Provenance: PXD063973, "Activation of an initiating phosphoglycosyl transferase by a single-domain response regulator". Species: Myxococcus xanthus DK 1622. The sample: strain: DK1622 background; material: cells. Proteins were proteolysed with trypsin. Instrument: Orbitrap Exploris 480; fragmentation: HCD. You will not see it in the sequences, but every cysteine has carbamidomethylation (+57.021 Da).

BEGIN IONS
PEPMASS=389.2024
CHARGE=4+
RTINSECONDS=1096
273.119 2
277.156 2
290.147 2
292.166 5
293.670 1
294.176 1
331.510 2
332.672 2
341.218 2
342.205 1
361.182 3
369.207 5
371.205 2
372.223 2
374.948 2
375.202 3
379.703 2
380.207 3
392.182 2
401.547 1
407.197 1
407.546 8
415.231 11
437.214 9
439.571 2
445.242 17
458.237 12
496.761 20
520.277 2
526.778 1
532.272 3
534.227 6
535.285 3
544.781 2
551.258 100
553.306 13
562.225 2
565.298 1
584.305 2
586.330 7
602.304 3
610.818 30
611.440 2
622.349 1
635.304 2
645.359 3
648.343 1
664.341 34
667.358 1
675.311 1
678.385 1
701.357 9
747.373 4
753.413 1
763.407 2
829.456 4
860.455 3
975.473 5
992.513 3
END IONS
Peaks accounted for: y7+++ 277.156, YK internal 292.166, y5++ 293.670, y8+++ 331.510, LDI internal 342.205, y3 361.182, y9+++ 369.207, KDK internal 372.223, y12++++ 374.948, YLD internal 392.182, y10+++ 407.546, y7++ 415.231, y11+++ 445.242, y4 458.237, y8++ 496.761, DIYK internal 520.277, YKDK internal 535.285, y9++ 553.306, y5 586.330, y10-NH3++ 602.304, y10++ 610.818, y11++ 667.358, y6 701.357, y7 829.456, y8 992.513
Possible identities:
1. GYLDIYKDKPDAR, probability 90%
Explained intensity: 45%
Backbone bonds with an ion: 10 of 12
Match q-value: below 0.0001
Source protein: Fic family protein (MXAN_2985, Q1D829)
Location: 56-68
Organism: Myxococcus xanthus
Neutral mass: 1552.780 Da
Residues the ladder does not order: D11-R13